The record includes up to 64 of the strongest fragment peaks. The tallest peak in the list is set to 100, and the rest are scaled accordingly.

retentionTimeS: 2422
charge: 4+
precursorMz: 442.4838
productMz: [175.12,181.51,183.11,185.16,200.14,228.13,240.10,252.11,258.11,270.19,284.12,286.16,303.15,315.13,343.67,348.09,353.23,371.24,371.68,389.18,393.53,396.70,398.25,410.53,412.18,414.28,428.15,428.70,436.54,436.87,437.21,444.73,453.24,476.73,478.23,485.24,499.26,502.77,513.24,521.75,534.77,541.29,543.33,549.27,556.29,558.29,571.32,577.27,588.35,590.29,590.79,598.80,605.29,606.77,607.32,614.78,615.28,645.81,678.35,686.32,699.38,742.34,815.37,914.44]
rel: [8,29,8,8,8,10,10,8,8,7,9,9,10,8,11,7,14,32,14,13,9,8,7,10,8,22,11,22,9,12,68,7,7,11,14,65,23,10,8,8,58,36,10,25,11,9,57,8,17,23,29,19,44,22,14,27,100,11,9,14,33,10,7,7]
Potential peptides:
  RLTAEQVLNHPWM(ox)R (0.99)
Modified residues: oxidation on M13; Formula: C77H123N25O21S; Share of listed intensity explained: 47%; Cleavages seen: 9 of 13; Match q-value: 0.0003; Taxon: Chlamydomonas reinhardtii; Residues whose order the peaks leave open: R1-L2, A4-E5, P11-M13
Peak annotations:
- 175.12: y1 +R
- 605.29: y4 +PWM(ox)
- 303.15: y4++
- 742.34: y5 +H
- 371.68: y5++
- 428.70: y6++ +N
- 485.24: y7++ +L
- 534.77: y8++ +V
- 598.80: y9++ +Q
- 270.19: b2 +RL
- 371.24: b3 +T
- 571.32: b5 +AE
- 286.16: b5++
- 699.38: b6 +Q
- 541.29: y4-CH4SO
- 678.35: y5-CH4SO
- 396.70: y6-CH4SO++
- 453.24: y7-CH4SO++
- 476.73: y7-NH3++
- 502.77: y8-CH4SO++
- 590.29: y9-NH3++
- 353.23: b3-H2O
- 543.33: a5
- 590.79: y9-NH3++ 13C

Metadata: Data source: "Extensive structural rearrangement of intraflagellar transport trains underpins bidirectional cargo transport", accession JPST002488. The biological source of the sample is Chlamydomonas reinhardtii. Conditions of this sample: strain: CC-4422 (dhc1b-3, mt+); genotype: dhc1b-3 temperature-sensitive dynein-2 heavy chain mutant; material: cilia; treatment: 34 °C for 10 hours, in situ DSSO cross-linking; medium: Tris-acetate-phosphate (TAP); extract: DSSO cross-linked peptides, size exclusion chromatography fraction; fraction: SEC B12. Protease used: trypsin. The experiment used Orbitrap Eclipse as its mass spectrometer.